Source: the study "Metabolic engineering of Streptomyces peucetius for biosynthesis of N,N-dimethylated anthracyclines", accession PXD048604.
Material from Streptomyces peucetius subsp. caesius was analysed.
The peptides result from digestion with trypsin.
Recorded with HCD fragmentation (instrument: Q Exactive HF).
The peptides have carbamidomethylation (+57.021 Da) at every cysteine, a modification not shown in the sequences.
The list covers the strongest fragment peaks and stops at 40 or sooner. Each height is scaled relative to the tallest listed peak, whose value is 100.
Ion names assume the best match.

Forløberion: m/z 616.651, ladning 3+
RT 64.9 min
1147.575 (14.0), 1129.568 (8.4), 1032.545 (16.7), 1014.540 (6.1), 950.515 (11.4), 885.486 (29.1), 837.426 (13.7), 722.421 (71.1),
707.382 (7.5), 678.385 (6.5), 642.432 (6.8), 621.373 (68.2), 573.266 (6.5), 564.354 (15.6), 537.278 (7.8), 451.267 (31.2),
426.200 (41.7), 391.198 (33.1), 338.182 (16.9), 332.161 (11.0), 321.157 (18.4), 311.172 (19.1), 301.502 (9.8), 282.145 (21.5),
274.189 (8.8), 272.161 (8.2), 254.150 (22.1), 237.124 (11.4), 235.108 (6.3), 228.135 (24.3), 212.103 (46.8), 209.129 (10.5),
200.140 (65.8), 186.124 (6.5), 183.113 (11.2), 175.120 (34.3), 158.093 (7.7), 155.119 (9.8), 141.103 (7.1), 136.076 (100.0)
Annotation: y(1) +R = 175.120, y(2) +Y = 338.182, y(3) +I = 451.267, y(4) +L = 564.354, y(5) +G = 621.373, y(6) +T = 722.421, y(7) +Y = 885.486, y(8) +F = 1032.545, y(9) +D = 1147.575, b(2) +NL = 228.135, b(3) +Y = 391.198, y(1)-17 = 158.093, y(2)-17 = 321.157, y(8)-18 = 1014.540, y(9)-18 = 1129.568, a(2) = 200.140, internal PN = 212.103, internal TGL-18 = 254.150, internal TGL = 272.161, internal PNV = 311.172, internal PNVD = 426.200, internal PNVDF = 573.266, Y immonium = 136.076
Match: NLYPNVDFYTGLIYR, very high, 99%
PTMs: none
Calculated monoisotopic mass: 1846.9254 Da
Explained intensity: 81%
Cleavages seen: 11 of 14
From protein: Citrate synthase (OGH68_12335, A0ABY6I8L1)
Taxon: Streptomyces peucetius